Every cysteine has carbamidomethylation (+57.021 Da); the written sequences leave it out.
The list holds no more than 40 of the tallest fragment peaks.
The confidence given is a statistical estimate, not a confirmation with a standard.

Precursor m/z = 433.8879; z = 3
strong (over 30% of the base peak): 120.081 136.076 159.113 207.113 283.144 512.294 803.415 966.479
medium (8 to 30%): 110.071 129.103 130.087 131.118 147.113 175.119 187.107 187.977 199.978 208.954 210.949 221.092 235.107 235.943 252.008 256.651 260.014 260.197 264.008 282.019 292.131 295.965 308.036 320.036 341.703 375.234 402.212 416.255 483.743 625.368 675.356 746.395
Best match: VSFYGAYHSLR
How sure: 99%
Alternative assignments: none in contention
Calculated monoisotopic mass: 1298.6408 Da | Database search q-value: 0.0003 | Precursor neutral mass: 1298.642 Da | Residues the ladder does not order: V1-S2, S9-L10
Fragment annotation: Imm-H 110.071 | Imm-F 120.081 | Imm-Y 136.076 | a2 159.113 | y1 175.119 | b2 187.107 | int. SF-CO 207.113 | int. YG 221.092 | int. SF 235.107 | y4²⁺ 256.651 | int. YGA 292.131 | y3 375.234 | y7²⁺ 402.212 | y8²⁺ 483.743 | y4 512.294 | y5 675.356 | y6 746.395 | y7 803.415 | y8 966.479

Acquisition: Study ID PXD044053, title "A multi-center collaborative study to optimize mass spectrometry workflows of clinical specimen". Source organism: Homo sapiens. For digestion, trypsin was used. Precursors were fragmented using HCD.